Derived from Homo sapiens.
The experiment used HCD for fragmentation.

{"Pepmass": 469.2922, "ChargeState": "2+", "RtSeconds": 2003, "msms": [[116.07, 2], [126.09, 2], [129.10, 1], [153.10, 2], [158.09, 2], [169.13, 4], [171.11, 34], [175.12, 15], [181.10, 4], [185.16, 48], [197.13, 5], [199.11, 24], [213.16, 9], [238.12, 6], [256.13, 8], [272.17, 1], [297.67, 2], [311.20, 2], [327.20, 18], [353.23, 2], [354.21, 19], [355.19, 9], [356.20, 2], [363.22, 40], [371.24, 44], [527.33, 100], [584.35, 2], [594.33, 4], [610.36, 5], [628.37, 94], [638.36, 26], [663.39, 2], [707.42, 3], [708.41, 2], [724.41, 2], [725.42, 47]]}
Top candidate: LVPTGVPVR
Confidence in the match: 0.99
Mods: none | Precursor error: -6.2 ppm | Order not shown by the fragments: L1-V2, G5-V6, P7-V8
Annotation:
175.12	y(1)
371.24	y(3)
527.33	y(5)
628.37	y(6)
725.42	y(7)
363.22	y(7)(2+)
213.16	b(2)
158.09	y(1)-NH3
353.23	y(3)-H2O
354.21	y(3)-NH3
610.36	y(6)-H2O
707.42	y(7)-H2O
185.16	a(2)
169.13	int. VP-CO
171.11	int. PT-CO
181.10	int. PT-H2O
197.13	int. VP
199.11	int. PT
238.12	int. PTG-H2O
256.13	int. PTG